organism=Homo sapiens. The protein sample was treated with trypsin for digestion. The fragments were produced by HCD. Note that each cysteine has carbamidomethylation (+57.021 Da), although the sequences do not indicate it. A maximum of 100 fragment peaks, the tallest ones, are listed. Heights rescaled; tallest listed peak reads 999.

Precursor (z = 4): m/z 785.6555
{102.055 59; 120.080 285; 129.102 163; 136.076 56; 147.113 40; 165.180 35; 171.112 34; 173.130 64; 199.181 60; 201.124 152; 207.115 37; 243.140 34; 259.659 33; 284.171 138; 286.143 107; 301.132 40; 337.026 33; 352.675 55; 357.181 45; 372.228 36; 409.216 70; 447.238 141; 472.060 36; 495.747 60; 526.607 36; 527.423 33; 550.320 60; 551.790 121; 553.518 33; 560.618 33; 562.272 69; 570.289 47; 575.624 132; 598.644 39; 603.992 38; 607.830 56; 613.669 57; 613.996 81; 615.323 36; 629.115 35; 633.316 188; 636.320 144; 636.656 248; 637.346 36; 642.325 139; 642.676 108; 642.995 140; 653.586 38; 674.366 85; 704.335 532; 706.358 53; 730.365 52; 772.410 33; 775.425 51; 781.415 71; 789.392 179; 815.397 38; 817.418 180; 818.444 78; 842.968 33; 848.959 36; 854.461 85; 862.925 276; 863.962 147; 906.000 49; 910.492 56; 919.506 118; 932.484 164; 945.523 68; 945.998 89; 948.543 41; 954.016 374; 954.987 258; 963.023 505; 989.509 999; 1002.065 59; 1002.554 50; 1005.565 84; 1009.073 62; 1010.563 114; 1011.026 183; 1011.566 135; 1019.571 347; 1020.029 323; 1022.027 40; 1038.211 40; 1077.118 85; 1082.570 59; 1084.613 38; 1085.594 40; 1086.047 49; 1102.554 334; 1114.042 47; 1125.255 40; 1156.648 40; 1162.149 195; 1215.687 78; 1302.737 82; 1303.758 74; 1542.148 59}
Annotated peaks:
  147.113 y1
  284.171 y2
  447.238 y3
  562.272 y4
  704.335 y6
  352.675 y6²⁺
  817.418 y7
  409.216 y7²⁺
  1102.554 y10
  551.790 y10²⁺
  642.676 y17³⁺
  372.228 b3
  615.323 b5
  550.320 b9²⁺
  607.830 b10²⁺
  789.392 b13²⁺
  526.607 b13³⁺
  862.925 b14²⁺
  575.624 b14³⁺
  642.325 b16³⁺
  129.102 y1-H2O
  954.987 y17-NH3²⁺
  1082.570 b9-NH3
  1011.026 b17-NH3²⁺
  781.415 precursor-NH3⁴⁺
  286.143 internal LGD
  357.181 internal GDIA
  102.055 immonium E
  120.080 immonium F
  136.076 immonium Y
Possible sequences:
1) KDKNEDKKIDFSEFLSLLGDIAADYHK [99%]
Mass error: +1.8 ppm; Bond coverage: 14 of 26; Taxon: Homo sapiens; Neutral mass: 3138.593 Da; Order not shown by the fragments: K1-K3, N4-E5, D6-I9, F11-E13, L15-S16, L18-D20